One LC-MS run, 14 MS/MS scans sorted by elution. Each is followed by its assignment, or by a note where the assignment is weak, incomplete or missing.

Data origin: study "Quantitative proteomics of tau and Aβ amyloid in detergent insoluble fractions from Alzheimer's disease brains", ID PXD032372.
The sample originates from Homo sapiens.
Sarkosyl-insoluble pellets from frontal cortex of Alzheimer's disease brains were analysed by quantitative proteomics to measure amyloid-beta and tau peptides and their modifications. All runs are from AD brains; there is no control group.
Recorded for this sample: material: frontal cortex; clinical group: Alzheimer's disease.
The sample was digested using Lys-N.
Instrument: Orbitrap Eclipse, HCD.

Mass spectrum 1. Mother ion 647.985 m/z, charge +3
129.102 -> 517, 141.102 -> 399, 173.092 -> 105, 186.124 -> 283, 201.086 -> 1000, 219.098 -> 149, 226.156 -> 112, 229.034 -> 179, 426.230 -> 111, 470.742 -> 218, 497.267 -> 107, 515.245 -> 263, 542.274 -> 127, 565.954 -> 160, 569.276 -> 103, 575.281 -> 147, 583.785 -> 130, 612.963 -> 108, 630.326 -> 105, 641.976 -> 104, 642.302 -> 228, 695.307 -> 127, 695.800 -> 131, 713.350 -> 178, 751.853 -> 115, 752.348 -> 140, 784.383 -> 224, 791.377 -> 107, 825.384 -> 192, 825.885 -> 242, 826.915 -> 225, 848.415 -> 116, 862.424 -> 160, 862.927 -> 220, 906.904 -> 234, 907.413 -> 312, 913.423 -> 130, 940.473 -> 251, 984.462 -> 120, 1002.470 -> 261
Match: KE(cam)EAPKAEPEKTEGAAEA
Conf.: 15%
Other possibilities: KEE(cam)APKAEPEKTEGAAEA (15%)
Same sequence; the site is what is uncertain.
Observed mass: 1940.933 Da
Ion assignments (best match): y2 (219.10); y10 (1002.47); y17(2+) (907.41); b4 (515.25); b8 (940.47); b8(2+) (470.74); b10(2+) (583.79); b14(2+) (791.38); b15(2+) (826.92); b16(2+) (862.42); y2-18 (201.09); y10-18 (984.46); b10-17(2+) (575.28); prec-18(3+) (641.98); prec-17(3+) (642.30); internal-PK (226.16); internal-EAPK (426.23); b16(2+) iso1 (862.93)

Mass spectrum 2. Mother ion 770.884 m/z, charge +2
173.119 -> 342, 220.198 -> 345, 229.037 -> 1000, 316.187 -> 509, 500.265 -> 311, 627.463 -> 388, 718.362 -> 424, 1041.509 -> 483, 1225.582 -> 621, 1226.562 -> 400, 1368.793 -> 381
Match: KKPGN(deam)NEGSGAPSPLS
Conf.: 30%
Other possibilities: KKPGNN(deam)EGSGAPSPLS (25%)
Same sequence; the site is what is uncertain.
Observed mass: 1539.753 Da
Ion assignments (best match): y3 (316.19); b13 (1225.58); b15(2+) (718.36)

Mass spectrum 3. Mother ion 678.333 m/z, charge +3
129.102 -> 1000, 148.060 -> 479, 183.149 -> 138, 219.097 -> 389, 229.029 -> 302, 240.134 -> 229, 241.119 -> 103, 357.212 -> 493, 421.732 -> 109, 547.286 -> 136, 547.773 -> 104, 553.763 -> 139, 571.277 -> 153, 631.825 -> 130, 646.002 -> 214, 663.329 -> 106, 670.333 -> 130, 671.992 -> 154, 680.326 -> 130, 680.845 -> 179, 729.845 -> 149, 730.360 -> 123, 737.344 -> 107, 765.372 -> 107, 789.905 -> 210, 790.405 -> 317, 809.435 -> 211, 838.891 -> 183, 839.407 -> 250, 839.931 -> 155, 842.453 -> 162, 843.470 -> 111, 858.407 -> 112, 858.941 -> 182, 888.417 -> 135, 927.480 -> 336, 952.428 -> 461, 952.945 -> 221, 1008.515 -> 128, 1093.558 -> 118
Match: KEVPSKEEPS(ph)PVKAEVAE
Conf.: 90%
Bonds covered: 8 of 17
Observed mass: 2031.977 Da
Order not shown by the fragments: P4-E8, P9-S10, P11-E15
Ion assignments: y1 (148.06); y2 (219.10); y8 (842.45); y8(2+) (421.73); y10(2+) (553.76); y15(2+) (838.89); y16(2+) (888.42); y17(2+) (952.95); b3 (357.21); b8 (927.48); b15(2+) (858.41); y15-98(2+) (789.91); b2-18 (240.13); b2-17 (241.12); b10-98 (1093.56); b10-98(2+) (547.29); b15-98(2+) (809.44); y15-98(2+) iso1 (790.41)

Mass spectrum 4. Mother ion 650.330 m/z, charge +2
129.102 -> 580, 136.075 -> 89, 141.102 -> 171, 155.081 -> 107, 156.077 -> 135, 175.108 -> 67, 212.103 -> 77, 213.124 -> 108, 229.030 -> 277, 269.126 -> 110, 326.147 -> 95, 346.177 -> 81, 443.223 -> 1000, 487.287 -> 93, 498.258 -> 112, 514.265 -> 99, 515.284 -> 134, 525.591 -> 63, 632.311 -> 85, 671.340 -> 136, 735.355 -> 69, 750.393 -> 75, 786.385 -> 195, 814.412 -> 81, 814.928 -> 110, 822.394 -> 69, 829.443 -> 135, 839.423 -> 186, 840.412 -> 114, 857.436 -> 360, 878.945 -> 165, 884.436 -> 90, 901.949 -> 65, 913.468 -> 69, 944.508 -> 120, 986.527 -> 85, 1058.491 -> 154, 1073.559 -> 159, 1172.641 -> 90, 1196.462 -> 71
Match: KSE(cam)LPSSAPGGGGV
Conf.: 35%
Observed mass: 1298.645 Da
Ion assignments: y2 (175.11); y5 (346.18); y6 (443.22); y7 (514.27); b4 (515.28); b7 (786.39); b8 (857.44); b4-17 (498.26); b8-18 (839.42); b8-17 (840.41); a4 (487.29); a8 (829.44); internal-PGG (212.10); internal-PGGG (269.13); internal-PGGGG (326.15)

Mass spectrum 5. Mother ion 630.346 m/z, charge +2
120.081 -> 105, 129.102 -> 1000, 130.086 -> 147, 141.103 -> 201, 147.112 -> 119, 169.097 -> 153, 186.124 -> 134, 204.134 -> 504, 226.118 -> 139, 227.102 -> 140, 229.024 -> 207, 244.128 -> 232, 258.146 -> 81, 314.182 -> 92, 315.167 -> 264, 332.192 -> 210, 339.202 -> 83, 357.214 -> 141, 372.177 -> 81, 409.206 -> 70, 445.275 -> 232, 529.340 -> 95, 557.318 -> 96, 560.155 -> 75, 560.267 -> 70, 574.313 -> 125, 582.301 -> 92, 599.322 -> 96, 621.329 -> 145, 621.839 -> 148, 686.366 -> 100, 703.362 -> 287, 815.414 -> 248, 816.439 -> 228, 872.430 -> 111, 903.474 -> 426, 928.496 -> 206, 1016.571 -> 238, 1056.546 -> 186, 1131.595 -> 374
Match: unassigned
Observed mass: 1258.677 Da

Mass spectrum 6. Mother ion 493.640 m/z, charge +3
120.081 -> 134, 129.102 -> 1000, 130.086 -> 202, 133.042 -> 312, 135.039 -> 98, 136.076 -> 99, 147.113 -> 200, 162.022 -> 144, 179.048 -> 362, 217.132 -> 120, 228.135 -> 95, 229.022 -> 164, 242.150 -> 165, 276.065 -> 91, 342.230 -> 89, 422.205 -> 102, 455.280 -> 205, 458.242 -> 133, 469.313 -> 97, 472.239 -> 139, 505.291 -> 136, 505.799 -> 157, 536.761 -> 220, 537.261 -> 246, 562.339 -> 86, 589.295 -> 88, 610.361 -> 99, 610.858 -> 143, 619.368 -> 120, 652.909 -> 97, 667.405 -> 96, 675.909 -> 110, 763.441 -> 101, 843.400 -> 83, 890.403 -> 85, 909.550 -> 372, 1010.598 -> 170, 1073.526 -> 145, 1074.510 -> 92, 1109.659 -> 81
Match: KLQVTPEGRIPLK
Conf.: 99%
Bonds covered: 10 of 12
Observed mass: 1477.898 Da
Specificity: one end was not made by the enzyme
Order not shown by the fragments: G8-R9, I10-P11
Ion assignments: y1 (147.11); y6(2+) (342.23); y8 (909.55); y8(2+) (455.28); y9 (1010.60); y9(2+) (505.80); y10 (1109.66); y11(2+) (619.37); y12(2+) (675.91); b4 (469.31); b6 (667.41); b9(2+) (505.29); b11(2+) (610.36); y1-18 (129.10); y1-17 (130.09); y11-17(2+) (610.86)

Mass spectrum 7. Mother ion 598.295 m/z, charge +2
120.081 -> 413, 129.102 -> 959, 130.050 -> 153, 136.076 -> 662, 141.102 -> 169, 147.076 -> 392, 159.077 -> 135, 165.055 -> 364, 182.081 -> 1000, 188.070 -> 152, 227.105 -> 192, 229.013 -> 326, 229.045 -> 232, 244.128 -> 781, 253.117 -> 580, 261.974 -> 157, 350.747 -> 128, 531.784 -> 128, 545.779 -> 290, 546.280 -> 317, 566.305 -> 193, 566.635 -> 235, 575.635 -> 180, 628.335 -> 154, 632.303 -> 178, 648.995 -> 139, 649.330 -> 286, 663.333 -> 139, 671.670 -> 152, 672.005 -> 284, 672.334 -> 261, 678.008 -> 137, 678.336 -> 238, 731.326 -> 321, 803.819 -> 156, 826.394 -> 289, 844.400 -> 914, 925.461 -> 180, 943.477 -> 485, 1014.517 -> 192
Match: KEAAEN(deam)SLVAY
Conf.: 80%
Observed mass: 1194.575 Da
Ion assignments: y1 (182.08); y2 (253.12); b7 (731.33); b8 (844.40); b9 (943.48); b10 (1014.52); y6-18 (649.33); b8-18 (826.39); b9-18 (925.46); immonium Y (136.08)

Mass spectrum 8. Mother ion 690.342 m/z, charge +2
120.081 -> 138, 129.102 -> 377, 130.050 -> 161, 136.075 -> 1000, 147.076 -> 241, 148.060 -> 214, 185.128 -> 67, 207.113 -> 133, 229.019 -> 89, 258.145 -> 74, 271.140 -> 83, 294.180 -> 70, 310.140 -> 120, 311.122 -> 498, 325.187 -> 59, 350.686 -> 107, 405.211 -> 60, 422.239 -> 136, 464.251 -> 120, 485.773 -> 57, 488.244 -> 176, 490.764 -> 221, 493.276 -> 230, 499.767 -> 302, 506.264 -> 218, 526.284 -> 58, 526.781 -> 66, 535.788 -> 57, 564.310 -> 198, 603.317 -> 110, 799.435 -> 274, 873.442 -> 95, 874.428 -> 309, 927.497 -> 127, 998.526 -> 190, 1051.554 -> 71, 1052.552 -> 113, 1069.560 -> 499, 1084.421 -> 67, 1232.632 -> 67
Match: KEFTPPVQAAYQ(deam)
Conf.: 75%
Other possibilities: KEFTPPVQAAYQ as its M+1 isotope (20%)
The 1 Da shift has two readings: isotope or deamidation.
Observed mass: 1378.669 Da
Ion assignments (best match): y1 (148.06); y2 (311.12); y8 (874.43); b2 (258.15); b3 (405.21); b4 (506.26); b5 (603.32); b6(2+) (350.69); b7 (799.44); b8 (927.50); b8(2+) (464.25); b9 (998.53); b9(2+) (499.77); b10 (1069.56); b11 (1232.63); y1-18 (130.05); b4-18 (488.24); b9-18(2+) (490.76); b10-18 (1051.55); b10-17 (1052.55); b10-18(2+) (526.28); b10-17(2+) (526.78); internal-QAA (271.14); internal-PPV (294.18); internal-PVQ (325.19); internal-PPVQ (422.24); internal-PPVQA (493.28); internal-PPVQAA (564.31); immonium F (120.08); immonium Y (136.08)

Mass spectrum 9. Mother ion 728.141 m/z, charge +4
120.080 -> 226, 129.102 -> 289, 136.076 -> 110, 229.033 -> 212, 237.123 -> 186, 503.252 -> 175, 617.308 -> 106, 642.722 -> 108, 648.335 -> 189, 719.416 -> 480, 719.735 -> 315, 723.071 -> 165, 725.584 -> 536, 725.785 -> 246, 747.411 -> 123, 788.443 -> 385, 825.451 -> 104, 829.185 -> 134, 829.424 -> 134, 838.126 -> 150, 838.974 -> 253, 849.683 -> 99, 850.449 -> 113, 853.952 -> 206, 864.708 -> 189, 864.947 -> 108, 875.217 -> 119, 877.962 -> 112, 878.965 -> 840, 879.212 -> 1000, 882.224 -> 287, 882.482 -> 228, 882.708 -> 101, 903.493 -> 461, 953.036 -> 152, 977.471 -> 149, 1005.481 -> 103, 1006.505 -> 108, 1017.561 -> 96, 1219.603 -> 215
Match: KRSFEVEEVETPNSTPPRRVQTPLL
Conf.: 90%
Bonds covered: 7 of 24
Observed mass: 2908.535 Da
Specificity: one end was not made by the enzyme
Order not shown by the fragments: K1-E5, P12-L25
Ion assignments: y14(2+) (788.44); y15(2+) (838.97); y16(2+) (903.49); y17(2+) (953.04); y18(2+) (1017.56); b5 (648.34); b6 (747.41); b8 (1005.48); b8(2+) (503.25); b10(2+) (617.31); a6 (719.42); immonium F (120.08)

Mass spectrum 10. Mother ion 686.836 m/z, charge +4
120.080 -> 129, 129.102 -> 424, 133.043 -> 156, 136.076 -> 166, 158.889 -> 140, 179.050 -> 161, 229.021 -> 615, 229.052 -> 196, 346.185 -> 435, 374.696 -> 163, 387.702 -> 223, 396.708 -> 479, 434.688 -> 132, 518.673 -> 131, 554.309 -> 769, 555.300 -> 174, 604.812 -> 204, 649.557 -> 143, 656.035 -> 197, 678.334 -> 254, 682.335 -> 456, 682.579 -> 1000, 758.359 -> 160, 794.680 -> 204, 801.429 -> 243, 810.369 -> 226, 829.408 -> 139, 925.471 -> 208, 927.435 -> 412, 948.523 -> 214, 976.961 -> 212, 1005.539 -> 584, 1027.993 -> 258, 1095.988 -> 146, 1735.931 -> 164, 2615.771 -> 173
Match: RATPQHTVSFTC(cam)ESHGFSPRDITL
Conf.: 90%
Bonds covered: 8 of 23
Observed mass: 2743.315 Da
Specificity: one end was not made by the enzyme
Order not shown by the fragments: R1-Q5, S9-F10, T11-E13, S14-H15, F17-L24
Ion assignments: y8 (948.52); y9 (1005.54); y14(2+) (810.37); y16(2+) (927.44); y17(2+) (976.96); b5 (554.31); b6(2+) (346.19); b7(2+) (396.71); b13(2+) (758.36); b7-18(2+) (387.70); b11-18(2+) (604.81); prec-18(4+) (682.34); prec-17(4+) (682.58); immonium F (120.08); immonium C(cam) (133.04)

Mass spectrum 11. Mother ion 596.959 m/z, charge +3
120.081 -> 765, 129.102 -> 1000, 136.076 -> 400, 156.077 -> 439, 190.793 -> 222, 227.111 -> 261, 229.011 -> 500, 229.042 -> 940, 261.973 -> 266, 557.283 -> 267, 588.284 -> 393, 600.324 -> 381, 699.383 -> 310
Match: KVWDAVSGDELM(ox)TLAH as its M+1 isotope
Conf.: 90%
Bonds covered: 5 of 15
Observed mass: 1787.855 Da (M+1 peak)
Order not shown by the fragments: K1-A5, S7-L11, M12-L14
Ion assignments: y1 (156.08); y2 (227.11); y5 (588.28); b5 (600.32); b6 (699.38)

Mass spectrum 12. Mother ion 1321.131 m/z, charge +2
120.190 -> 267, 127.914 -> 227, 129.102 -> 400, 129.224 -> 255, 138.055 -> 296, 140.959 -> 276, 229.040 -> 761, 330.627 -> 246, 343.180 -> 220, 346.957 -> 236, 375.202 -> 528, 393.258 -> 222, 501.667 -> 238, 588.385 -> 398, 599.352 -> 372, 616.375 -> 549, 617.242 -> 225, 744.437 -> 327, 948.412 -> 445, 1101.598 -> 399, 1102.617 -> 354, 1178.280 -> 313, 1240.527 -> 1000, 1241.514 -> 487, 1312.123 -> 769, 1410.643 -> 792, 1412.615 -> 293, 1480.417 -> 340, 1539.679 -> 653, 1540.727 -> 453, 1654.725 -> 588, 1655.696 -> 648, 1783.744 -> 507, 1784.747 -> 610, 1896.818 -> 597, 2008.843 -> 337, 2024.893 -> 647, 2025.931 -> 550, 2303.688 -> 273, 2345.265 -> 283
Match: KIFNIQLEDEGIYEC(cam)EAENIRG as its M+1 isotope
Conf.: 90%
Bonds covered: 8 of 21
Observed mass: 2640.247 Da (M+1 peak)
Order not shown by the fragments: K1-I5, G11-I12, Y13-E14, C15-G22
Ion assignments: y8 (948.41); y10 (1240.53); y12 (1410.64); y13 (1539.68); y14 (1654.73); y15 (1783.74); y16 (1896.82); y17 (2024.89); b5 (616.38); b6 (744.44); b9 (1101.60); b5-17 (599.35); a5 (588.39); prec-17(2+) (1312.12); internal-IFN (375.20); y15 iso1 (1784.75)

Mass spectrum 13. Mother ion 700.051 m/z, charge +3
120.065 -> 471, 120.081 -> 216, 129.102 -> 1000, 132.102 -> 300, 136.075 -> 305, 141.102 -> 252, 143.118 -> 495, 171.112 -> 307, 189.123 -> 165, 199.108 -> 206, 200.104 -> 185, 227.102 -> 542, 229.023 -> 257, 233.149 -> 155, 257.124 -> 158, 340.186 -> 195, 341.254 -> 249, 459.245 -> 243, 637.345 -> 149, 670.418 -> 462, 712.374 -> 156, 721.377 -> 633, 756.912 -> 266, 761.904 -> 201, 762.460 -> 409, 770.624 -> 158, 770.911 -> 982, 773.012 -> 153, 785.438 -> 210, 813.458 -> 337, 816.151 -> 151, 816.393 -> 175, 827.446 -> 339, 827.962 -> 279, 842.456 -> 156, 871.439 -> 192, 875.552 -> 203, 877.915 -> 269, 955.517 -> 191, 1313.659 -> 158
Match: KVISELN(deam)GKNIEDVIAQGIG
Conf.: 90%
Bonds covered: 8 of 19
Observed mass: 2097.131 Da
Order not shown by the fragments: K1-I3, S4-L6, K9-D13, A16-G18, I19-G20
Ion assignments: y2 (189.12); b3 (341.25); b6 (670.42); b7 (785.44); b8 (842.46); b13(2+) (721.38); b14(2+) (770.91); b15(2+) (827.45); b18(2+) (955.52); y2-18 (171.11); b13-18(2+) (712.37); b14-18(2+) (761.90); internal-AQG (257.12)

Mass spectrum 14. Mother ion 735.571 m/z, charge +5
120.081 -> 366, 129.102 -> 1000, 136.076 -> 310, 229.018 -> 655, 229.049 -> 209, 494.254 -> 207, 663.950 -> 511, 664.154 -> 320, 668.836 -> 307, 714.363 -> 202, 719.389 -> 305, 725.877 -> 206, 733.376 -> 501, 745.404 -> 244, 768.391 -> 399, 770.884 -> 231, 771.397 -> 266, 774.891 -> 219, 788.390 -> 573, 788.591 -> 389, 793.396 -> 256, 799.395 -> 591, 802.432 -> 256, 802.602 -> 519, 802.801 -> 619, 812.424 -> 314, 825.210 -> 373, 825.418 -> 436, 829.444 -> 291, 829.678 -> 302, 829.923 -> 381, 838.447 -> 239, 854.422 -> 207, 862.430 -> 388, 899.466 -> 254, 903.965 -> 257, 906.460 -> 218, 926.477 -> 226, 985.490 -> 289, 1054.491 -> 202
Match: not identified
Observed mass: 3672.819 Da